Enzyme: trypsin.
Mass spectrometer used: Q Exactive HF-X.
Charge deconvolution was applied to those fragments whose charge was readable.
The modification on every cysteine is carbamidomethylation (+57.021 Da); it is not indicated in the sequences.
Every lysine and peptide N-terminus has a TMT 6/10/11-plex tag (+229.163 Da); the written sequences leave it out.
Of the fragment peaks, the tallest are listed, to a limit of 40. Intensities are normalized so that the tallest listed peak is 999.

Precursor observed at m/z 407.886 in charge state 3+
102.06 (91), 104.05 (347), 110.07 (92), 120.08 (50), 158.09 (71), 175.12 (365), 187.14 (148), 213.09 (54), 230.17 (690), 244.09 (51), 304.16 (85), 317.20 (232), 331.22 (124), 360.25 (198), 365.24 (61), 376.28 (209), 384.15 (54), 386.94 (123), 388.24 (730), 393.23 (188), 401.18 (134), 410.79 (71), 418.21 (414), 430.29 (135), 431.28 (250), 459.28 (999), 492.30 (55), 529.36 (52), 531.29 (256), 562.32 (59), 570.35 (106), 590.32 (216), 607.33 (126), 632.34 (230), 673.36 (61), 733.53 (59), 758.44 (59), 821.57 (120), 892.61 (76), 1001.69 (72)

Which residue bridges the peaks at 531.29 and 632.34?
The spacing comes out at 101.05. That corresponds to threonine (T), residue mass 101.05.

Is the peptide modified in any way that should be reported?
None.

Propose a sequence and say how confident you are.
SAAMTLNER (0.99)

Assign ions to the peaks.
102.06 is imm E | 104.05 is imm M | 158.09 is y1-NH3 | 175.12 is y1 | 230.17 is whole tag | 244.09 is int(NE) | 304.16 is y2 | 317.20 is b1 | 360.25 is a2 | 388.24 is b2 | 401.18 is y3-NH3 | 418.21 is y3 | 431.28 is a3 | 459.28 is b3 | 531.29 is y4 | 562.32 is a4 | 590.32 is b4 | 632.34 is y5 | 673.36 is b5-H2O

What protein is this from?
Bcl-2-associated transcription factor 1 (BCLAF1, Q9NYF8), residues 623 to 631.

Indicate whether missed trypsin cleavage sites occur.
No site was missed.

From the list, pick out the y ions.
y1, y2, y3, y4 and y5.